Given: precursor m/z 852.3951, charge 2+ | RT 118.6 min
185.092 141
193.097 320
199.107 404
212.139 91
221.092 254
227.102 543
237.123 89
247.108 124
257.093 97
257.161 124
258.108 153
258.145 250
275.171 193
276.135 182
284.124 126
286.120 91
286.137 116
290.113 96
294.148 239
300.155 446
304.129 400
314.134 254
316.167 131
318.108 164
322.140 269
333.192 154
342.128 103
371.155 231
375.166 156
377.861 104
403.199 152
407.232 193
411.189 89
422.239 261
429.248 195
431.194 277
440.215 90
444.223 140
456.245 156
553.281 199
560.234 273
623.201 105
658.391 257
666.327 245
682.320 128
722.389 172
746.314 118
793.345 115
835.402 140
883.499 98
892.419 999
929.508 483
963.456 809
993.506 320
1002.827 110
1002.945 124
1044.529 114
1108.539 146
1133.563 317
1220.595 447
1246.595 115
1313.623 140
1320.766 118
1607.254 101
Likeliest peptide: AADPESGIAPEGFEWK
Conf.: highly likely
Next best: none found
Monoisotopic mass: 1702.7839 Da
Error: -4.8 ppm
Intensity explained: 36%
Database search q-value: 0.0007
Source protein: CRISPR-associated protein, CT1133 family (CT1133, Q8KDC1)
Location: 33-48
Observed mass: 1702.776 Da
Residues whose order the peaks leave open: A1-D3, P4-E5, G7-I8, P10-E11, G12-E14, W15-K16
Peak identities:
m/z 258.108: b3
m/z 258.145: internal SGI
m/z 284.124: internal ADP
m/z 314.134: internal PES
m/z 316.167: y2-NH3
m/z 333.192: y2
m/z 342.128: internal DPE
m/z 371.155: internal PESG
m/z 431.194: internal PEGF
m/z 444.223: y3-H2O
m/z 560.234: internal PEGFE
m/z 666.327: y5
m/z 746.314: internal PEGFEW
m/z 892.419: y7
m/z 963.456: y8
m/z 1133.563: y10
m/z 1220.595: y11

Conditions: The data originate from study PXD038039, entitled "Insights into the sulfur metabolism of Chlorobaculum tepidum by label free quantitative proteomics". Sample origin: Chlorobaculum tepidum TLS. Enzyme used for proteolysis: trypsin. Frag. method: HCD.